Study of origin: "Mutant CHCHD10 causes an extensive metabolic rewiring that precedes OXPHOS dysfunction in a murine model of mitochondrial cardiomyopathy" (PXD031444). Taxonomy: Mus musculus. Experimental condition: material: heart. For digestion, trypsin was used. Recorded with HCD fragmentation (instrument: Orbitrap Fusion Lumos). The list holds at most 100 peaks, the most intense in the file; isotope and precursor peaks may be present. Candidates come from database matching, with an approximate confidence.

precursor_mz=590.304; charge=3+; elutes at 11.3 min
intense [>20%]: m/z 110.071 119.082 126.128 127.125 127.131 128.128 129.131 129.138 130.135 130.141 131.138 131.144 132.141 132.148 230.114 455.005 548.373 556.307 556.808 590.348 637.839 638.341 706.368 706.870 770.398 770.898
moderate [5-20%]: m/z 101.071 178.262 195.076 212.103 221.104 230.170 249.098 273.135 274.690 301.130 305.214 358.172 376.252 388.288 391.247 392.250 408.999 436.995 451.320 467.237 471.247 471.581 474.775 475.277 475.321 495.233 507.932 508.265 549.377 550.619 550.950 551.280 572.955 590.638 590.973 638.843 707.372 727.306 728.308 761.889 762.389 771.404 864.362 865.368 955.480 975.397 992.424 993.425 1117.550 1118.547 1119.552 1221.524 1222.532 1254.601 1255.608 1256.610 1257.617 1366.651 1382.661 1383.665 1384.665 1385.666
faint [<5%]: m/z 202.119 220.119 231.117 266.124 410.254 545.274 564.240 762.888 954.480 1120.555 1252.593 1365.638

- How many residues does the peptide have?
  Number of residues: 11.

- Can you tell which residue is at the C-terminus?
  Lysine, written K.

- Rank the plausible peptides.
  TQQHYYERDPK(tmtpro)
Certainty: 99%

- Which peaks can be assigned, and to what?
  m/z 451.32: y_1
m/z 548.37: y_2
m/z 274.69: y_2++
m/z 410.25: y_4++
m/z 474.78: y_5++
m/z 556.31: y_6++
m/z 637.84: y_7++
m/z 706.37: y_8++
m/z 471.25: y_8+++
m/z 770.40: y_9++
m/z 230.11: b_2
m/z 358.17: b_3
m/z 495.23: b_4
m/z 1221.52: b_9
m/z 761.89: y_9-NH3++
m/z 212.10: b_2-H2O
m/z 202.12: a_2
m/z 467.24: a_4
m/z 564.24: internal YERD
m/z 101.07: Imm-Q
m/z 110.07: Imm-H
m/z 305.21: intact tag
m/z 126.13: tag reporter
m/z 127.13: tag reporter
m/z 127.13: tag reporter
m/z 128.13: tag reporter
m/z 129.13: tag reporter
m/z 129.14: tag reporter
m/z 130.14: tag reporter
m/z 130.14: tag reporter
m/z 131.14: tag reporter
m/z 131.14: tag reporter
m/z 132.14: tag reporter
m/z 132.15: tag reporter
m/z 231.12: b_2 M+1
m/z 471.58: y_8+++ M+1
m/z 475.28: y_5++ M+1
m/z 549.38: y_2 M+1
m/z 556.81: y_6++ M+1
m/z 638.34: y_7++ M+1
m/z 638.84: y_7++ M+2
m/z 706.87: y_8++ M+1
m/z 707.37: y_8++ M+2
m/z 762.39: y_9-NH3++ M+1
m/z 762.89: y_9-NH3++ M+2
m/z 770.90: y_9++ M+1
m/z 771.40: y_9++ M+2
m/z 1222.53: b_9 M+1